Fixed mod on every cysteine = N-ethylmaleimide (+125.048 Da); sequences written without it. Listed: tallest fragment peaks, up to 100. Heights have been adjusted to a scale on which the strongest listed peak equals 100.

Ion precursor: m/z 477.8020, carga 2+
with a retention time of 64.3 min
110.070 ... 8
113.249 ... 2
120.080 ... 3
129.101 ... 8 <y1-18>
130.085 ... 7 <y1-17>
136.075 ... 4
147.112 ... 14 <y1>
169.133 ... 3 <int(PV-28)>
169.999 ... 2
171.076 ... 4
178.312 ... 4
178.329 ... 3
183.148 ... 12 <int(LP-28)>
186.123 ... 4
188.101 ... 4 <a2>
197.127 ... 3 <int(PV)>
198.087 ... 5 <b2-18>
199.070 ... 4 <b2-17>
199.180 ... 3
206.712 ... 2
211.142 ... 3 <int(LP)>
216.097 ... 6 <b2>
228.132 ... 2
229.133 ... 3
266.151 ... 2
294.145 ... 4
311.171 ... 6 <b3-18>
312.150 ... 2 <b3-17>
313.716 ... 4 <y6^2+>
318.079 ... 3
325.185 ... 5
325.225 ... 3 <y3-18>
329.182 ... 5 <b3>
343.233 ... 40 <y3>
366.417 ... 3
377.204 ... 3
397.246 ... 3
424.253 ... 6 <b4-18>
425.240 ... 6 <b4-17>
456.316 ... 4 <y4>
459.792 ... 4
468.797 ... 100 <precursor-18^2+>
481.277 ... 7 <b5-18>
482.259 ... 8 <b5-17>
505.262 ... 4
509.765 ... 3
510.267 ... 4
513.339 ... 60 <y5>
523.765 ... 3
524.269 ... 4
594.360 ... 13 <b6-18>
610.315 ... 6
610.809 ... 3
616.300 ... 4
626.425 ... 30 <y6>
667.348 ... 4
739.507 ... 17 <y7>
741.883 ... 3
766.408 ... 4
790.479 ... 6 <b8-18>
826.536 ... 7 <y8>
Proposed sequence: QSILGLPVK
Probability correct: 99%
Modifications: none; Elemental formula: C44H79N11O12; Calculated mass: 953.5910 Da; Precursor error: -1.6 ppm; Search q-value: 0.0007

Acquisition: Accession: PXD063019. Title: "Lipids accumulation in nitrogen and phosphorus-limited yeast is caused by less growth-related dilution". The study covers Yarrowia lipolytica and Rhodotorula toruloides. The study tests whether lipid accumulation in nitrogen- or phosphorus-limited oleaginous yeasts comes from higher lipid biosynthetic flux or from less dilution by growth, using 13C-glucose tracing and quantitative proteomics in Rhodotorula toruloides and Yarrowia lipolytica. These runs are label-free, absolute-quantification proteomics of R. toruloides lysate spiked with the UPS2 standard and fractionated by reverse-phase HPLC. Sample details: strain: IFO0880; material: cells; method: label-free data-dependent acquisition, Orbitrap Fusion Lumos. Enzyme: trypsin. Precursors were fragmented using HCD.